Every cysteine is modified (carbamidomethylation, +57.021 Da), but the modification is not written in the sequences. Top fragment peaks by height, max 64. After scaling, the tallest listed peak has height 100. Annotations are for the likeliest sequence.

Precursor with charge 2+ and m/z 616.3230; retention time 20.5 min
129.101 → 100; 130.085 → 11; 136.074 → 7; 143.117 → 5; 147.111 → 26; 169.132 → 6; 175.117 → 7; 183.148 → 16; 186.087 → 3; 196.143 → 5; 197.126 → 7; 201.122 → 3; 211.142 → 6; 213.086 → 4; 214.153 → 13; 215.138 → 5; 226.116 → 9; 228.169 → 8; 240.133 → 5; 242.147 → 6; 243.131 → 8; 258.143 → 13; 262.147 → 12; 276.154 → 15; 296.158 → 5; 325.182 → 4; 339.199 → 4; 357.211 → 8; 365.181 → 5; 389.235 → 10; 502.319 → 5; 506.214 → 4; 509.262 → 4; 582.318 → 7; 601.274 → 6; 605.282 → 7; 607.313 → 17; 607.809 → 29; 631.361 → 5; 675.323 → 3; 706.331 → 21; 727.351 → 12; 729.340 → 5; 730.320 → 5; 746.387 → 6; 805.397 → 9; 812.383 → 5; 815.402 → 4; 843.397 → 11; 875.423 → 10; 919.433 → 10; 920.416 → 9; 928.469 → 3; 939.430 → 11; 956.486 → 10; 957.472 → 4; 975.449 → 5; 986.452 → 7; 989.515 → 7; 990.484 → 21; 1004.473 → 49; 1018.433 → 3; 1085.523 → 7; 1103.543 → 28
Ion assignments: 147.111 y1; 276.154 y2; 389.235 y3; 502.319 y4; 631.361 y5; 746.387 y6; 875.423 y7; 1004.473 y8; 1103.543 y9; 228.169 b2; 357.211 b3; 601.274 b5; 730.320 b6; 843.397 b7; 956.486 b8; 1085.523 b9; 129.101 y1-H2O; 130.085 y1-NH3; 258.143 y2-H2O; 365.181 y6-NH3²⁺; 986.452 y8-H2O; 211.142 b2-NH3; 339.199 b3-H2O; 607.313 precursor-H2O²⁺; 607.809 precursor-NH3²⁺; 215.138 internal EL-CO; 243.131 internal EL
First choice: KVEEDELLEK 99%
Molecular formula: C53H90N12O21 | Theoretical neutral mass: 1230.6343 Da | Share of listed intensity explained: 60% | Bonds covered: 9 of 9 | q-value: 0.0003 | Source protein: Bromodomain and PHD finger-containing protein 3 (BRPF3, Q9ULD4) | Taxon: Homo sapiens | Measured neutral mass: 1230.631 Da

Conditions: Peptides were produced with trypsin as the protease. The instrument was Orbitrap Exploris 480, and the fragmentation method was HCD.